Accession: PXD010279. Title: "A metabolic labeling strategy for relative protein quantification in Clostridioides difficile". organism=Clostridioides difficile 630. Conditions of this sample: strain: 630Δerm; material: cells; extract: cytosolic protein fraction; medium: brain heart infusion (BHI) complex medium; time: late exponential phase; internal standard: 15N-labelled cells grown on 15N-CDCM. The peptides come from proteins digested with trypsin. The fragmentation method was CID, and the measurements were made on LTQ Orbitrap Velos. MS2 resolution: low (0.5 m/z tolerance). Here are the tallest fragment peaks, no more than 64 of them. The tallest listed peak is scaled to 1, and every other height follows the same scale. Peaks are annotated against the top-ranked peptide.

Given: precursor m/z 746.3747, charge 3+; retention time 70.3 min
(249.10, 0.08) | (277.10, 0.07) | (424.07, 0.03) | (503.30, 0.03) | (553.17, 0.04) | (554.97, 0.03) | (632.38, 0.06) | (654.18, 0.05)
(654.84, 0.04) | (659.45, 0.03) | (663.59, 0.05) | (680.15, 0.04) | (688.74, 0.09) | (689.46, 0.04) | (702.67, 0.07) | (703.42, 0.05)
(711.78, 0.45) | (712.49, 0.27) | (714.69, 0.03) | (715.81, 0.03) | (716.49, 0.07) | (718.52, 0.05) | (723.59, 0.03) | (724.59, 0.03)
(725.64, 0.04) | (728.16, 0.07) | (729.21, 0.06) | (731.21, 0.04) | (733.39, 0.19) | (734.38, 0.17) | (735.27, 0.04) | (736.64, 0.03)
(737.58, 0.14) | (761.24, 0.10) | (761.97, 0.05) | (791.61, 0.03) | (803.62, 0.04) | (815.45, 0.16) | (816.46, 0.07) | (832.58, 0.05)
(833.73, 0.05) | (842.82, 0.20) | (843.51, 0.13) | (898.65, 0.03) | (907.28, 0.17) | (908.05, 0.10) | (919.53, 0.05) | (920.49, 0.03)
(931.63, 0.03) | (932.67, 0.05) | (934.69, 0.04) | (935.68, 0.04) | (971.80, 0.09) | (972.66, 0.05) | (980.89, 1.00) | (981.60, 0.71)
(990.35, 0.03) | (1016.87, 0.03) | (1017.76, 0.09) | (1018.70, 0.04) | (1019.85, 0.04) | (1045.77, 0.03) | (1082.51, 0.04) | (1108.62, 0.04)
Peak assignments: 249.10 a2, 277.10 b2, 503.30 y4, 632.38 y5, 711.78 y12++, 733.39 y6, 761.24 y13++, 803.62 b13++, 815.45 b6, 816.46 b6 13C, 832.58 y7, 842.82 y14++, 907.28 y15++, 919.53 y8, 920.49 y8 13C, 932.67 b15++, 980.89 y16++, 1082.51 y9
Top hit: YIFEYVPN[+0.9840]KYSVTEENLK (confidence 95%)
PTMs: deamidation on N8
Elemental formula: C105H153N21O33
Monoisotopic mass: 2236.0940 Da
Precursor mass error: +3.7 ppm
Bond coverage: 12 of 17
Protein match: Oxidative stress glutamate synthase (CD630_08280, Q18A21)
Position in protein: 205-222
Neutral mass: 2236.102 Da
Stretches of unproven order: Y1-I2, P7-K9, N16-K18